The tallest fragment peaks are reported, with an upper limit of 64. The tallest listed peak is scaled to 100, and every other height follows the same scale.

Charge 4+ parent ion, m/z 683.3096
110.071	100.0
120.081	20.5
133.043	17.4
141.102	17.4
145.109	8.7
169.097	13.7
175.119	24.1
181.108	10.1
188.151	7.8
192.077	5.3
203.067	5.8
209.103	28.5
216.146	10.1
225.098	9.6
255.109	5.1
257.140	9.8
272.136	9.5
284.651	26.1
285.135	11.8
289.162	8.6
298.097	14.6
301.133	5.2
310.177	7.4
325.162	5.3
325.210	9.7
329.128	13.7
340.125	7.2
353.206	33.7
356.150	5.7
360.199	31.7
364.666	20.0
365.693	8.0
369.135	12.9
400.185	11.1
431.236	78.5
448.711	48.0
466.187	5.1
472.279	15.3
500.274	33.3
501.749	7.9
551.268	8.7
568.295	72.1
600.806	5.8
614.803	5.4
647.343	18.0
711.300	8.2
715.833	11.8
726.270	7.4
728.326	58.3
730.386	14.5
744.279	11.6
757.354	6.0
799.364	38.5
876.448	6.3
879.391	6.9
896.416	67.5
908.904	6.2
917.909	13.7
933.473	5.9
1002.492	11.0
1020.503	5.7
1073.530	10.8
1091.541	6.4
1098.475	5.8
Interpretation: [iTRAQ4plex]-AHFFTQGSAHSDTTSDPAC[Carbamidomethyl]HAANR [0.99]
Mods: an iTRAQ 4-plex tag on the N-terminus and carbamidomethylation on C19
Calculated monoisotopic mass: 2729.2123 Da
Error: -1.1 ppm
Explained intensity: 95%
Backbone bonds with an ion: 19 of 23
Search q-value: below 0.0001
Protein: Arylsulfatase A (Arsa, P50428)
Residues: 395-418
Order not fixed by the main ion series: T5-Q6, S11-D12, S15-D16
Fragment ions: 175.119 is y1; 289.162 is y2; 360.199 is y3; 431.236 is y4; 568.295 is y5; 284.651 is y5(2+); 728.326 is y6; 364.666 is y6(2+); 799.364 is y7; 400.185 is y7(2+); 896.416 is y8; 448.711 is y8(2+); 1098.475 is y10; 216.146 is b1; 353.206 is b2; 500.274 is b3; 647.343 is b4; 876.448 is b6; 933.473 is b7; 1020.503 is b8; 1091.541 is b9; 614.803 is b10(2+); 715.833 is b12(2+); 917.909 is b16(2+); 272.136 is y2-NH3; 551.268 is y5-NH3; 711.300 is y6-NH3; 356.150 is y6-NH3(2+); 879.391 is y8-NH3; 730.386 is b5-H2O; 365.693 is b5-H2O(2+); 1002.492 is b8-H2O; 501.749 is b8-H2O(2+); 1073.530 is b9-H2O; 757.354 is b13-H2O(2+); 908.904 is b16-H2O(2+); 188.151 is a1; 325.210 is a2; 472.279 is a3; 141.102 is int(PA-CO); 169.097 is int(PA); 181.108 is int(AH-CO); 203.067 is int(SD); 209.103 is int(AH); 225.098 is int(HS); 257.140 is int(HF-CO); 285.135 is int(HF); 298.097 is int(C[Carbamidomethyl]H); 329.128 is int(PAC[Carbamidomethyl]); 340.125 is int(HSD); 369.135 is int(AC[Carbamidomethyl]H); 466.187 is int(PAC[Carbamidomethyl]H); 110.071 is imm. H; 120.081 is imm. F; 133.043 is imm. C(cam); 145.109 is whole tag

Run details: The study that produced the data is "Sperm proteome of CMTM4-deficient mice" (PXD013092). Organism of origin: Mus musculus. Recorded for this sample: material: sperm; itraq mix: Cmtm4 knockout and wild type. The enzyme used for digestion was trypsin. Instrument used: Q Exactive.